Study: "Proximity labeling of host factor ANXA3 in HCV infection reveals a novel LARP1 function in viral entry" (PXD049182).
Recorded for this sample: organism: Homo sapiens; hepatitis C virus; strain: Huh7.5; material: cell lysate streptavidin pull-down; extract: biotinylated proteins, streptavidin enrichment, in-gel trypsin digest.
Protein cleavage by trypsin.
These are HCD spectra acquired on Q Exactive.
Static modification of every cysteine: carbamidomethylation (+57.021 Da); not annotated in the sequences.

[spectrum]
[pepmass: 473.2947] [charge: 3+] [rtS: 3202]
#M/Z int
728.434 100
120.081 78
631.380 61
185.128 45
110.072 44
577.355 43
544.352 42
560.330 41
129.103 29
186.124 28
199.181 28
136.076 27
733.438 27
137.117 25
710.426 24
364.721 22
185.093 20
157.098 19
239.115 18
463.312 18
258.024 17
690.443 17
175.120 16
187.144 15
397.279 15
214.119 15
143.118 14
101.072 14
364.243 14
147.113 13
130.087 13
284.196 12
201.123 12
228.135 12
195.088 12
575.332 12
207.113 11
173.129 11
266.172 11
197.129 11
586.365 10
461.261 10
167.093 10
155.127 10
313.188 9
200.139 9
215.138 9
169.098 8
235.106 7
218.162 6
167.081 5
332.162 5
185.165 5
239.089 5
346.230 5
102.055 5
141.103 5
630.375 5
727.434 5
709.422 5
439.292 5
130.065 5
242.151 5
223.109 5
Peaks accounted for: imm. Q at 101.072, imm. F at 120.081, internal PS-CO at 157.098, internal PS-H2O at 167.081, internal PS at 185.093, y1 at 185.128, internal VN-CO at 186.124, internal QV-CO at 200.139, internal SF-CO at 207.113, internal VN at 214.119, internal QV at 228.135, internal SF at 235.106, y2 at 284.196, internal VVN at 313.188, internal PSF at 332.162, b3-H2O at 346.230, b3 at 364.243, y6^2+ at 364.721, y3 at 397.279, b4 at 463.312, y4 at 544.352, b5-NH3 at 560.330, b5 at 577.355, y5 at 631.380, b6 at 690.443, y6-H2O at 710.426, y6 at 728.434
What it could be:
- K(+8.01)QVVNIPSFIVR(+10.01) (confidence 0.99)
Molecular formula: C53[13C]12H110N12[15N]6O16
Calculated mass: 1416.8572 Da
Precursor mass error: +3.6 ppm
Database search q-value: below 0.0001
Protein match: Small ribosomal subunit protein uS4 (RPS9, P46781)
Residues the ladder does not order: K1-V3